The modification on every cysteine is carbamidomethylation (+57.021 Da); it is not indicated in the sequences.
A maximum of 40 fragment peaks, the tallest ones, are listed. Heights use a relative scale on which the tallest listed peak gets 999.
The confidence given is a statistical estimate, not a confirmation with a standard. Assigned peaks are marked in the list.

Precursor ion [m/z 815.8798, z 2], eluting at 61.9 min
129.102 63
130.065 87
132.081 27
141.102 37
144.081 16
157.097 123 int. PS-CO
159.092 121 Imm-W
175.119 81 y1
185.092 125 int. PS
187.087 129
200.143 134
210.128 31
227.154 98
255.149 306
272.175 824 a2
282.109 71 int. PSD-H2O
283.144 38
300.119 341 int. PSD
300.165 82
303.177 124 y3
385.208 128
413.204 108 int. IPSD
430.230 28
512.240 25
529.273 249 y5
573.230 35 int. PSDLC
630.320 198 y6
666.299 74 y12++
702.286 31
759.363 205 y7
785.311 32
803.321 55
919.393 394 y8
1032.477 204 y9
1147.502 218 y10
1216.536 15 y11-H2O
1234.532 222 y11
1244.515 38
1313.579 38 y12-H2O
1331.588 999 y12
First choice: WIPSDLCETPEGAR
Match probability: 0.99
Modifications: only the fixed ones
Chemical formula: C70H107N19O24S
Calculated mass: 1629.7457 Da
Mass error: -0.4 ppm
Bond coverage: 10 of 13
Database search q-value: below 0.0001
Measured neutral mass: 1629.745 Da

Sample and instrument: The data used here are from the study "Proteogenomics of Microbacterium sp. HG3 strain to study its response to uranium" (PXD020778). The sample is from Microbacterium sp. Sample details: strain: HG3. Protease: trypsin. The mass spectrometer used for acquisition was Q Exactive HF.